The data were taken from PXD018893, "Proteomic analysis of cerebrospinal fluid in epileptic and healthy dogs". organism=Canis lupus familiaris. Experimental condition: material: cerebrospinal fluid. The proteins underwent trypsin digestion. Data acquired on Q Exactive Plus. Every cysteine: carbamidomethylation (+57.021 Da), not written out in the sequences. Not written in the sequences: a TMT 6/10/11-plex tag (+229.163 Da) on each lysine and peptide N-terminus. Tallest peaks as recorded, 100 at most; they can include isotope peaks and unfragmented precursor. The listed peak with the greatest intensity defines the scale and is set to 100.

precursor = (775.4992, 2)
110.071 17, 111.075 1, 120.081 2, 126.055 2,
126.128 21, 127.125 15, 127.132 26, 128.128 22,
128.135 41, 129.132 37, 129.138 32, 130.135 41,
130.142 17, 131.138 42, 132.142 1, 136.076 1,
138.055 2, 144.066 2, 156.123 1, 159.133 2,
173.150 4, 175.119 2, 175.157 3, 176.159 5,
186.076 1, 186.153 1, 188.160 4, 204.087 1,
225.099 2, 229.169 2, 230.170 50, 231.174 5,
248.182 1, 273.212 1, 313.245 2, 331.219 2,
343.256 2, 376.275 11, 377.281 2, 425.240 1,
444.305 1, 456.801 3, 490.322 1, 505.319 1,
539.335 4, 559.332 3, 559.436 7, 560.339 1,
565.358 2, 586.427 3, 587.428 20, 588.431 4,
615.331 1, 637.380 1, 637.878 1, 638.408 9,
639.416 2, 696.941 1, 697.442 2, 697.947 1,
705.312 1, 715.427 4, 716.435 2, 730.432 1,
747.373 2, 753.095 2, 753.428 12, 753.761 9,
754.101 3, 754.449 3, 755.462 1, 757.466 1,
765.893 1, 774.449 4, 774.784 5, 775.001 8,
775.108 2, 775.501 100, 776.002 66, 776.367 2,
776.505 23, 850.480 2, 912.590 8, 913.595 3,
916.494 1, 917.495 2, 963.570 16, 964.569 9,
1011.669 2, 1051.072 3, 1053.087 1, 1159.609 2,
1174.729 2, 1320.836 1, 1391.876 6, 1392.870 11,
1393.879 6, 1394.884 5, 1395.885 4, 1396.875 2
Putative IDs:
1) KPLDVYK - 95%
Mods: only the fixed ones | Chemical formula: C65[13C]12H127N12[15N]3O17 | Calculated mass: 1548.9848 Da | Mass error: -0.6 ppm | Intensity explained: 78% | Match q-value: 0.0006 | Protein: Autotaxin (ENPP2, A0A8C0YTW1) | Taxon: Canis lupus | Measured neutral mass: 1548.984 Da | Order not fixed by the main ion series: P2-L3
Fragment annotation:
126.128  reporter ion
127.125  reporter ion
127.132  reporter ion
128.128  reporter ion
128.135  reporter ion
129.132  reporter ion
129.138  reporter ion
130.135  reporter ion
130.142  reporter ion
131.138  reporter ion
132.142  reporter ion iso1
136.076  Imm-Y
230.170  whole tag
231.174  whole tag iso1
376.275  y1
377.281  y1 iso1
425.240  int. PLDV
456.801  b4 2+
539.335  y2
559.436  a1
587.428  b1
588.431  b1 iso1
638.408  y3
639.416  y3 iso1
753.428  y4
775.501  p 2+
776.002  p 2+ iso1
776.505  p 2+ iso2
912.590  b4
913.595  b4 iso1
963.570  y6
964.569  y6 iso1
1011.669  b5
1174.729  b6